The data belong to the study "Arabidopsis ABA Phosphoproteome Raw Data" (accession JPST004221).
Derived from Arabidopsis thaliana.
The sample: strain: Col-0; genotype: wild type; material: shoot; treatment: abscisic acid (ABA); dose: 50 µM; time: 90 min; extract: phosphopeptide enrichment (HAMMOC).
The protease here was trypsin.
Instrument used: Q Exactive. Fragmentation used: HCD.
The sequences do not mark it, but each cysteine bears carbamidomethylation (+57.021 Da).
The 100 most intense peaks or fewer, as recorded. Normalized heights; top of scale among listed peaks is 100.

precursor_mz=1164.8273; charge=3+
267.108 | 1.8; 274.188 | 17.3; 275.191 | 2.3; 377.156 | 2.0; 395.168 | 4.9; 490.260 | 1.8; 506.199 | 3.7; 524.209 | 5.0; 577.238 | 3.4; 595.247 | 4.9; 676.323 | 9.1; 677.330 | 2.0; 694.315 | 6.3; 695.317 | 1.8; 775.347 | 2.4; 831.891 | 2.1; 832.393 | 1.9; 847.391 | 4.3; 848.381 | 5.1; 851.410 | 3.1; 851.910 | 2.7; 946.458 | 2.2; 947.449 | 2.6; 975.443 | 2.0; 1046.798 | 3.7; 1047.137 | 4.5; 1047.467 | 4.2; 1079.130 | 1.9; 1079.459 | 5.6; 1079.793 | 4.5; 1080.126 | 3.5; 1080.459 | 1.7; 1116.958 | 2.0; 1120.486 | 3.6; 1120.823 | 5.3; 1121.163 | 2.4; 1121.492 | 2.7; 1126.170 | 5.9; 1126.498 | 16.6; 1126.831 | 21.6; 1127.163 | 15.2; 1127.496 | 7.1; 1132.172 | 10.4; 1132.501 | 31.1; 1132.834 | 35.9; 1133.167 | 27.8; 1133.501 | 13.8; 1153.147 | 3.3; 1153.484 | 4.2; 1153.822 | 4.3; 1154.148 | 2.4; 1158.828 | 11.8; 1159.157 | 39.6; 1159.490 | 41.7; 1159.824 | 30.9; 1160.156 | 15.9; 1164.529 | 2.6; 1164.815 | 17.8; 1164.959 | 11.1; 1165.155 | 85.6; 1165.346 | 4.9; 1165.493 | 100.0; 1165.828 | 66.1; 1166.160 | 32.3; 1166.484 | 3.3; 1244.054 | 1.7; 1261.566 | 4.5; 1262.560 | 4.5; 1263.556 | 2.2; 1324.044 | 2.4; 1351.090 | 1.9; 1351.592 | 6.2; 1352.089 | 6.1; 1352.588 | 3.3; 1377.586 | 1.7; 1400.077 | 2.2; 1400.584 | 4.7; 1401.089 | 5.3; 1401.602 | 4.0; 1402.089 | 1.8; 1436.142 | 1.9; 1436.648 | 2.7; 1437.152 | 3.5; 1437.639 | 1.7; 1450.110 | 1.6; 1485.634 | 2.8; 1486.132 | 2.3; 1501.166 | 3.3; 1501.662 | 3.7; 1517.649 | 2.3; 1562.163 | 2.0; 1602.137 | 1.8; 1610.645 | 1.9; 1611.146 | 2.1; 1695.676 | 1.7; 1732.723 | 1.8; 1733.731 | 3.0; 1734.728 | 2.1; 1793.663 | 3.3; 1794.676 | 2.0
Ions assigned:
274.188 y2
490.260 y4
676.323 y6
847.391 y8
946.458 y9
1261.566 y12
1400.077 y26++
1079.130 y30+++
395.168 b3
524.209 b4
595.247 b5
694.315 b6
775.347 b14++
831.891 b15++
975.443 b18++
1732.723 y17-H3PO4
1351.090 y26-H3PO4++
1436.142 y28-H3PO4++
377.156 b3-H2O
506.199 b4-H2O
577.238 b5-H2O
1132.172 p-H3PO4+++
1158.828 p-H2O+++
1159.157 p-NH3+++
267.108 internal HE
275.191 y2 isotope
677.330 y6 isotope
695.317 b6 isotope
832.393 b15++ isotope
1079.459 y30+++ isotope
1079.793 y30+++ 2nd isotope
1080.126 y30+++ 3rd isotope
1132.501 p-H3PO4+++ isotope
1132.834 p-H3PO4+++ 2nd isotope
1133.167 p-H3PO4+++ 3rd isotope
1159.490 p-NH3+++ isotope
1159.824 p-NH3+++ 2nd isotope
1160.156 p-NH3+++ 3rd isotope
1262.560 y12 isotope
1263.556 y12 2nd isotope
1400.584 y26++ isotope
1401.089 y26++ 2nd isotope
1401.602 y26++ 3rd isotope
1436.648 y28-H3PO4++ isotope
1437.152 y28-H3PO4++ 2nd isotope
1733.731 y17-H3PO4 isotope
1734.728 y17-H3PO4 2nd isotope
Match: EQHEAVSQATTTEHLSEAS[+79.9663]DGEEVGNGETDVR
Confidence: confident, 98%
Alternatives: none
Calculated mass: 3491.4598 Da; Precursor mass error: +0.1 ppm; Matched intensity: 43%; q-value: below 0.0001; Measured neutral mass: 3491.460 Da